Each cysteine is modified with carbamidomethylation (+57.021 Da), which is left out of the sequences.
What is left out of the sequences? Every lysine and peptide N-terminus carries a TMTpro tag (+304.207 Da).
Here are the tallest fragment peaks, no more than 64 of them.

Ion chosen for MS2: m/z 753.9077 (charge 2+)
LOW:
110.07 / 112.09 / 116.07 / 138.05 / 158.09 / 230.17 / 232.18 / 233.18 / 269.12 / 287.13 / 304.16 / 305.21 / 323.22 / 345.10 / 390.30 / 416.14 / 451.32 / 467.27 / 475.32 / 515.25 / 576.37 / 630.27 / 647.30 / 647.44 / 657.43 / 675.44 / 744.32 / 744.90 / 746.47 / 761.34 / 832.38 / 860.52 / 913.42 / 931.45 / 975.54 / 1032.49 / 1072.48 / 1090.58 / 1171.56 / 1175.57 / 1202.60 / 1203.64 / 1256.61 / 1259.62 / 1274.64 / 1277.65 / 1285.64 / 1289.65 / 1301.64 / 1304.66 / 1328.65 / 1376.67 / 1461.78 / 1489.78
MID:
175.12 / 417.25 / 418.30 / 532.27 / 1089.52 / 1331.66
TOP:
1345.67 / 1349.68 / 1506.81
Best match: IGTVANDDLER (almost certain, 99%)
Precursor error: -0.1 ppm; Share of listed intensity explained: 52%; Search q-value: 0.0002; Neutral mass: 1505.801 Da
Assignments: 112.09 immonium R-17, 158.09 y1-17, 175.12 y1, 287.13 y2-17, 304.16 y2, 305.21 whole tag, 345.10 internal-NDD, 390.30 a1, 416.14 internal-ANDD, 417.25 y3, 418.30 b1, 475.32 b2, 515.25 y4-17, 532.27 y4, 576.37 b3, 630.27 y5-17, 647.30 y5, 647.44 a4, 657.43 b4-18, 675.44 b4, 744.32 y6-17, 744.90 precursor-18^2+, 746.47 b5, 761.34 y6, 832.38 y7, 860.52 b6, 931.45 y8, 975.54 b7, 1032.49 y9, 1072.48 y10-17, 1089.52 y10, 1090.58 b8, 1203.64 b9, 1506.81 precursor

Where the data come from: In terms of species, the sample is from Rattus norvegicus. The sample: material: hippocampus; time: aged (70 weeks old at start); tmt mix: ethanol gavage and water gavage rats; fraction: 16. Protease used: trypsin. Instrument = Q Exactive HF.